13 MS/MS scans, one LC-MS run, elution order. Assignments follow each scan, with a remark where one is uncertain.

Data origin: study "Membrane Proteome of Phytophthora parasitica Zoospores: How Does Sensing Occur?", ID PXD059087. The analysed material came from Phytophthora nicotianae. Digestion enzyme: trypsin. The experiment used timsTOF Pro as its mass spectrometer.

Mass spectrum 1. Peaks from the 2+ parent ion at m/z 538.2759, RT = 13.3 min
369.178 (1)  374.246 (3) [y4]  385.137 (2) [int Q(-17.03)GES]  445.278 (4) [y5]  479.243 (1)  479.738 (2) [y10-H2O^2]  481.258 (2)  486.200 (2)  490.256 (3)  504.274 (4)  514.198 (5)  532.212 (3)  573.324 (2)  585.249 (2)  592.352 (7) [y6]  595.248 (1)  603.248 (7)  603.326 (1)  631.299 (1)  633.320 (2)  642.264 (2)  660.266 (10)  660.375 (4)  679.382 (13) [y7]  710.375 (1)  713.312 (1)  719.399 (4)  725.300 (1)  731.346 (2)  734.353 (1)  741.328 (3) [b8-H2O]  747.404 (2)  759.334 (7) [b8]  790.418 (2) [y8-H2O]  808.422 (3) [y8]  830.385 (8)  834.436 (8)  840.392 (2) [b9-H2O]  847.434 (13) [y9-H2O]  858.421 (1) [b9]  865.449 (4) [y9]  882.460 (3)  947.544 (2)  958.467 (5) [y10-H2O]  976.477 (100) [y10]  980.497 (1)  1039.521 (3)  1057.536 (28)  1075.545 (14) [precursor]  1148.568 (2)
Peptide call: VQ(-17.03)GESFAGVAK
Probability: 0.75
Alternative assignments: something else, probability 0.25

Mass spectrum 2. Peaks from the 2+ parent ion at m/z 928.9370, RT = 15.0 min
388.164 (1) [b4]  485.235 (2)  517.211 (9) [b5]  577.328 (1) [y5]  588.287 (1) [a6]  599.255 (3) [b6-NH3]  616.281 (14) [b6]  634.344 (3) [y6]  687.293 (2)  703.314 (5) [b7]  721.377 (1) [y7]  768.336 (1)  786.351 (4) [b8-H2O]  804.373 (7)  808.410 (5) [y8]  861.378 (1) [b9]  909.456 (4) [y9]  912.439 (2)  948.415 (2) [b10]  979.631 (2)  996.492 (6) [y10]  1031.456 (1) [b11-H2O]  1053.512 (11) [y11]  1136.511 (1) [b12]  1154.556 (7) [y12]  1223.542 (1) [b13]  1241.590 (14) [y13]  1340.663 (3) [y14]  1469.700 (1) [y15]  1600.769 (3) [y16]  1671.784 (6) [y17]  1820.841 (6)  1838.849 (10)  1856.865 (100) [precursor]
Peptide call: NAAMEVSTGSTSSGSTEIK
Probability: 0.99
PTMs: none
Molecular formula: C73H125N21O33S
Explained intensity: 87%
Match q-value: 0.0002
Termini: one end was not made by the enzyme

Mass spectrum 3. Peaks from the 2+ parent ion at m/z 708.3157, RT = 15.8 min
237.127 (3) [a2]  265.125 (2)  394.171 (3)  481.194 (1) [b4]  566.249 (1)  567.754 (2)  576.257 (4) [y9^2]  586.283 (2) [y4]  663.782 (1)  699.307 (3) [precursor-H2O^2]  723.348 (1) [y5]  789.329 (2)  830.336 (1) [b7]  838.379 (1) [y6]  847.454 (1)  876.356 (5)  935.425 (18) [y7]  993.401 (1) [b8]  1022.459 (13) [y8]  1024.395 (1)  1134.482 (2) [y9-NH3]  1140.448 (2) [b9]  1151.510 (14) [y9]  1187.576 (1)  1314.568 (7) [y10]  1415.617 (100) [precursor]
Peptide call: TYESPDHYFEK
Probability: 0.99
PTMs: none
Molecular formula: C65H86N14O22
Explained intensity: 90%
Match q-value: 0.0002
Termini: one end was not made by the enzyme

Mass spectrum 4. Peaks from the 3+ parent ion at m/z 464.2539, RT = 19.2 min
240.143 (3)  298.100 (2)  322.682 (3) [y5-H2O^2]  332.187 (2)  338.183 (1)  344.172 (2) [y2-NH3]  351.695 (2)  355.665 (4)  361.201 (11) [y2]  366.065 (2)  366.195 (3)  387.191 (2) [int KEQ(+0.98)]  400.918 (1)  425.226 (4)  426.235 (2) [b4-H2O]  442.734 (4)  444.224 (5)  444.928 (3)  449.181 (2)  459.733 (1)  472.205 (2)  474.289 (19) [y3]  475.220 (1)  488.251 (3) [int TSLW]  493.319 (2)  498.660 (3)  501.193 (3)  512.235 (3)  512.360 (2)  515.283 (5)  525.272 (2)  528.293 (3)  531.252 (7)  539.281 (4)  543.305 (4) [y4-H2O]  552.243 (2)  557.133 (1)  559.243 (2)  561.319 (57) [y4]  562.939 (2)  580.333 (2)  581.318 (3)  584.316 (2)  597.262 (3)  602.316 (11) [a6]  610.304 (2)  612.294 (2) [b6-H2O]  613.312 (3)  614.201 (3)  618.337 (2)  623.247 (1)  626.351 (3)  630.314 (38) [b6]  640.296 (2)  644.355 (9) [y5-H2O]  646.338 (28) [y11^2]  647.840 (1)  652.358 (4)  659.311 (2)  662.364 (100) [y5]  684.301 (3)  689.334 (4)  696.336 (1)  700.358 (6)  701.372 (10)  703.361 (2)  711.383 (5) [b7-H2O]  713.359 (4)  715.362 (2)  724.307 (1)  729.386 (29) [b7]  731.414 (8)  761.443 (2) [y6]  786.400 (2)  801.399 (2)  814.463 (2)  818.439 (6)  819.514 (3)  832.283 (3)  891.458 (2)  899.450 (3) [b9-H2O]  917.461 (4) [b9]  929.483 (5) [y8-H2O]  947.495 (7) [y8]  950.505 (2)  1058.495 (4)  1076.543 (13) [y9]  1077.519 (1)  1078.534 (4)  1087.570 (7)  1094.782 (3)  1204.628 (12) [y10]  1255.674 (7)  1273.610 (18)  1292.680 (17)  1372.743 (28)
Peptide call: VSKEQ(+0.98)GVTSLWR
Probability: 0.98
PTMs: deamidation on Q5
Molecular formula: C61H99N17O20
Explained intensity: 58%
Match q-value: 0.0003

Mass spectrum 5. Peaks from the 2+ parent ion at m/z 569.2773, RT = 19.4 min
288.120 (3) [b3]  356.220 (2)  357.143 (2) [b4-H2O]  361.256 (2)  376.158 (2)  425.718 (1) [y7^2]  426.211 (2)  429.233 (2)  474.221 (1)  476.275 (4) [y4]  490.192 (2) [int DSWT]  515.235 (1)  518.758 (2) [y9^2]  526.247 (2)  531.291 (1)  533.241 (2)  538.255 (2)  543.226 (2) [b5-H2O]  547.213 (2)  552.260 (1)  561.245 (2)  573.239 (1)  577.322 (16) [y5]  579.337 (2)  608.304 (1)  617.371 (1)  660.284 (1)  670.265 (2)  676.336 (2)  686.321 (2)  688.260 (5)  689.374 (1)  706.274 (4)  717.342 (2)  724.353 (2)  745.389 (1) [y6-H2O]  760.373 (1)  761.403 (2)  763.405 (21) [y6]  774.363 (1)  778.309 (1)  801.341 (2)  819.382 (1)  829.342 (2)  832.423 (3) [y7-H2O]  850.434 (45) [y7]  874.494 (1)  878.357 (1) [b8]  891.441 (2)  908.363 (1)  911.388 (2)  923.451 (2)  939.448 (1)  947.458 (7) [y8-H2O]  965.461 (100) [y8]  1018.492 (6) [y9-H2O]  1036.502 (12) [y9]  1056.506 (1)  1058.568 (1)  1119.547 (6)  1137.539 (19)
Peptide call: TADSWTDTIK
Probability: 0.99
PTMs: none
Molecular formula: C49H76N12O19
Explained intensity: 70%
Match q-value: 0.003
From protein: Elicitin protein SOL2C-D-E (AM587_10014424, W2GDH4)
Residues: 119-128
Termini: one end was not made by the enzyme

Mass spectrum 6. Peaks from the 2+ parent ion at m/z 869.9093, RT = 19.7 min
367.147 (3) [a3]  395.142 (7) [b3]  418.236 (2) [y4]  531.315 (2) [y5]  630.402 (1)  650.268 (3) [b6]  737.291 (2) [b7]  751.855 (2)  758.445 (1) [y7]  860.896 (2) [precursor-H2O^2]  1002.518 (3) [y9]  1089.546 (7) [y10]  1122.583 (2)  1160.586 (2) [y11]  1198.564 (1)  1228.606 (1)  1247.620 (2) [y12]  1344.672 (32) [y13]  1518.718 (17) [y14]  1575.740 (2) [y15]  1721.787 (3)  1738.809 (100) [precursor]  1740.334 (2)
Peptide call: YGC(+71.04)PSASDEQVIEAAK
Probability: 0.90
PTMs: propionamide on C3
Molecular formula: C73H115N19O28S
Explained intensity: 94%
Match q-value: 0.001

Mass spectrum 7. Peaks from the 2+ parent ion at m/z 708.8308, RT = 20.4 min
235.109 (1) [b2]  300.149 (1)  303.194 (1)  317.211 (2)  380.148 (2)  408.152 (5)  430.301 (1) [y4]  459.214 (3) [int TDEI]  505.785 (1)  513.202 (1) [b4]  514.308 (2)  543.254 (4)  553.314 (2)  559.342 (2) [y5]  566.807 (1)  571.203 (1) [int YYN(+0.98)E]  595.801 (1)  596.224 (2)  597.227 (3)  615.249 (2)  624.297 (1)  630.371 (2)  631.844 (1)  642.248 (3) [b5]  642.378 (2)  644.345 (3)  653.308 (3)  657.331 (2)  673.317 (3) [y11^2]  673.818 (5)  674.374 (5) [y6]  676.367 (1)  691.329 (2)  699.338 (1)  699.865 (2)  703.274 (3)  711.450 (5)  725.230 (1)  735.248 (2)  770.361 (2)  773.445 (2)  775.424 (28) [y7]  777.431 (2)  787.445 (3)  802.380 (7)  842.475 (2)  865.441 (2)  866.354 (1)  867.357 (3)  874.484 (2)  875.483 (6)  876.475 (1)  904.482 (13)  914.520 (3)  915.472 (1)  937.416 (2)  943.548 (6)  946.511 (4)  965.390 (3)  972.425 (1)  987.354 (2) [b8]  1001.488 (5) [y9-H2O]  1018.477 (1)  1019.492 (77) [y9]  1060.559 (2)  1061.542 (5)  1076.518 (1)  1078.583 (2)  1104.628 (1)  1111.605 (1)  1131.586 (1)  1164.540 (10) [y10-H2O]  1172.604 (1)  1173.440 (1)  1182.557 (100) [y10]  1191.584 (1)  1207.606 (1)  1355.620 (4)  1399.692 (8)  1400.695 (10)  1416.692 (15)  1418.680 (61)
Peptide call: AYYN(+0.98)ETDEIVAK
Probability: 0.99
PTMs: deamidation on N4
Molecular formula: C63H93N13O24
Explained intensity: 49%
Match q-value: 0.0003
From protein: Triosephosphate isomerase (AM587_10011904, W2L7W1)
Residues: 100-111

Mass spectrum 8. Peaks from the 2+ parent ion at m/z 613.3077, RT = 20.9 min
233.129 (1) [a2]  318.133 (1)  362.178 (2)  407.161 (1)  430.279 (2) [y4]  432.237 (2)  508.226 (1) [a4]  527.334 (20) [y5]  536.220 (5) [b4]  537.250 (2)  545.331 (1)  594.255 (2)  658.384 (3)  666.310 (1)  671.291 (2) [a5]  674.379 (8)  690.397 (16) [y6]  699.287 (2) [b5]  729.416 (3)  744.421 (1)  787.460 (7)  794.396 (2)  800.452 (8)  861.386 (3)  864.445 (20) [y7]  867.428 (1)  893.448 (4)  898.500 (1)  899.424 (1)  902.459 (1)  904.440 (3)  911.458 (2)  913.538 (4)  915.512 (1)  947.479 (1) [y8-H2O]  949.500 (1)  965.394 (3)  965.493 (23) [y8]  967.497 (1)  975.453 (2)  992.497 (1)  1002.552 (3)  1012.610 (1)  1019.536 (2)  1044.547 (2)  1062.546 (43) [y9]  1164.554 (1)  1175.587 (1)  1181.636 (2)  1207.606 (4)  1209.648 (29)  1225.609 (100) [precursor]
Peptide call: YPTC(+71.04)YPAALR
Probability: 0.90
PTMs: propionamide on C4
Molecular formula: C56H84N14O15S
Explained intensity: 66%
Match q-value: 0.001

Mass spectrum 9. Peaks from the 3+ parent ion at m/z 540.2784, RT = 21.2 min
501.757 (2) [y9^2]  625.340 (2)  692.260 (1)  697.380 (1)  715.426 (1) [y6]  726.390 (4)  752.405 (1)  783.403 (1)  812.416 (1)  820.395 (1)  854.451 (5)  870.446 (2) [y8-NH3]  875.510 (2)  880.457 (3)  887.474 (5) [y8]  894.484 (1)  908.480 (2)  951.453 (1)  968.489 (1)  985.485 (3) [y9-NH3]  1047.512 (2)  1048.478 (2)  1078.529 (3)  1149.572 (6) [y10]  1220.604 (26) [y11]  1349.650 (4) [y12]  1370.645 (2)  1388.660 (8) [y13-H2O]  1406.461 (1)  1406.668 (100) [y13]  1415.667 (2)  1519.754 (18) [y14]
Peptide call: VIGEAFDGDSLRPSR
Probability: 0.99
PTMs: none
Molecular formula: C69H111N21O24
Explained intensity: 81%
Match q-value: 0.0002

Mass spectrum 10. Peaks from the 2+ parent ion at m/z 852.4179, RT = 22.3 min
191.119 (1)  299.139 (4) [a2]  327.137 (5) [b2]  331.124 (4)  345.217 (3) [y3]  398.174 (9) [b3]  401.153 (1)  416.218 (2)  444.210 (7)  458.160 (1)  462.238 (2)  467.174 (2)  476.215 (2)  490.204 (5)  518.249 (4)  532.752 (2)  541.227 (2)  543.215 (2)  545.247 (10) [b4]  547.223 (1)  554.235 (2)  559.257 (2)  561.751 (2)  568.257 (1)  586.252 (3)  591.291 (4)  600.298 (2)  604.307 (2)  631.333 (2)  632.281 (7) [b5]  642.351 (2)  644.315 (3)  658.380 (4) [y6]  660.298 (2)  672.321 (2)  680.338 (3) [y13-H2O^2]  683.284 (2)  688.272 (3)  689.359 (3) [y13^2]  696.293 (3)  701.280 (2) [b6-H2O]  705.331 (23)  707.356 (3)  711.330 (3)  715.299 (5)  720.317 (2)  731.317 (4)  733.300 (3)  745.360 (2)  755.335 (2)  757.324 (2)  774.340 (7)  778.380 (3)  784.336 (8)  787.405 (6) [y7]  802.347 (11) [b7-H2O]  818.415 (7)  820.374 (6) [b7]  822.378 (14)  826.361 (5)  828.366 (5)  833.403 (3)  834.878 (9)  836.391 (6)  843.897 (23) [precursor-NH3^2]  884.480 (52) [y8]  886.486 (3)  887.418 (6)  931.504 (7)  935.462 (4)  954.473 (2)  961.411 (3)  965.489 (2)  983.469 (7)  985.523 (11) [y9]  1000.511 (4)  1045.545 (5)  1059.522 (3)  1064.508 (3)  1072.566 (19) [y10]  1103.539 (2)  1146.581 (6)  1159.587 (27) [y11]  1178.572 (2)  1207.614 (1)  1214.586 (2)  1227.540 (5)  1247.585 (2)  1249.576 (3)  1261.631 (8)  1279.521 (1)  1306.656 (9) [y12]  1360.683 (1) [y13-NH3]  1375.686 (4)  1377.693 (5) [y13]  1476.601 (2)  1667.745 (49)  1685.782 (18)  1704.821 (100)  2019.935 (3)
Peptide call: YYAFSSTPEP(+15.99)TVTPK
Probability: 0.65
Alternative assignments: something else, probability 0.35

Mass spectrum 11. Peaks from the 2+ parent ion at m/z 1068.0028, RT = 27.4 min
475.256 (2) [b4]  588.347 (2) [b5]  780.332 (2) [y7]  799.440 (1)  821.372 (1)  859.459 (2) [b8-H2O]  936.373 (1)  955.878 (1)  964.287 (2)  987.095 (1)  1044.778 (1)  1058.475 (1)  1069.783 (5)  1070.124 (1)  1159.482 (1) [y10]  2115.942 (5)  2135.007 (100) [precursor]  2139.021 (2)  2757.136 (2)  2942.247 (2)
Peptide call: TPLYLTSTVSYESNANSC(+57.02)K
Probability: 0.60
Alternative assignments: something else, probability 0.40

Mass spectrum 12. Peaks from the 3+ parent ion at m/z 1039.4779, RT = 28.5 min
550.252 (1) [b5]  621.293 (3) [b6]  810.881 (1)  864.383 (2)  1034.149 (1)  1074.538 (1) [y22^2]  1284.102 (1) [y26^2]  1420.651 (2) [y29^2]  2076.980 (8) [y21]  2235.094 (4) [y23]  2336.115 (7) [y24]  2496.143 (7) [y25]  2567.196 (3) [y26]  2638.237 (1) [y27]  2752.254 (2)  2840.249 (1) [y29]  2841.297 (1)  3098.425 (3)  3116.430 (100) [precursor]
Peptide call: LYSDAAC(+57.02)TSAGTLLTVSAADGSSHAC(+57.02)VSDTK
Probability: 0.60
Alternative assignments: something else, probability 0.40

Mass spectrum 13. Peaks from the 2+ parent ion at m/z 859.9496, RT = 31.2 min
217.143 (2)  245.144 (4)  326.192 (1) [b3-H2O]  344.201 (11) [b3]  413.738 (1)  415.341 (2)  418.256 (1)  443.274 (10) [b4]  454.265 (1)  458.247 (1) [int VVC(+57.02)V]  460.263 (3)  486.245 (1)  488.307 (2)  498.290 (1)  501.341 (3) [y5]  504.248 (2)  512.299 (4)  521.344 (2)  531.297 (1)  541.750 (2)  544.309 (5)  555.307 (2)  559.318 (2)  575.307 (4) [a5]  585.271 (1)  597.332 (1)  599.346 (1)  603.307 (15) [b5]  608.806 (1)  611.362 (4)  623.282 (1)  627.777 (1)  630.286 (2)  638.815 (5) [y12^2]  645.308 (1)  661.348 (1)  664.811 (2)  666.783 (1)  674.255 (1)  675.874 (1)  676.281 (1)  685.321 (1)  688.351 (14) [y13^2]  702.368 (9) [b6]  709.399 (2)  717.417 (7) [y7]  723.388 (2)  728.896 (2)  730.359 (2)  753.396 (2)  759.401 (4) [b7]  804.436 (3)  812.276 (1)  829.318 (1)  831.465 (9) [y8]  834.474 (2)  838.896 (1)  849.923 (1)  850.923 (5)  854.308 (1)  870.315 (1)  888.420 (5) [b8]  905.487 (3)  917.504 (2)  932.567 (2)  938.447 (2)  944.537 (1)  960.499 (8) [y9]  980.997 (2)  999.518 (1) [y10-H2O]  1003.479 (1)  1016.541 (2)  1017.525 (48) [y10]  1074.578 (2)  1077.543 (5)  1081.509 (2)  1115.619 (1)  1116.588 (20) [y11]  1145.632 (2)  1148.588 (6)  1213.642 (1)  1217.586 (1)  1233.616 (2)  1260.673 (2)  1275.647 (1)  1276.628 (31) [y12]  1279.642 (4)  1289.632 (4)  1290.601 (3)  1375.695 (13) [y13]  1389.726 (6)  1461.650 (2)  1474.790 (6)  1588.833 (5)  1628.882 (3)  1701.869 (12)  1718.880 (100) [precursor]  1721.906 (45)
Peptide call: MLVVC(+57.02)VGENSQ(+0.98)AGIIK
Probability: 0.95
PTMs: carbamidomethylation on C5 and deamidation on Q11
Molecular formula: C73H127N19O24S2
Explained intensity: 59%
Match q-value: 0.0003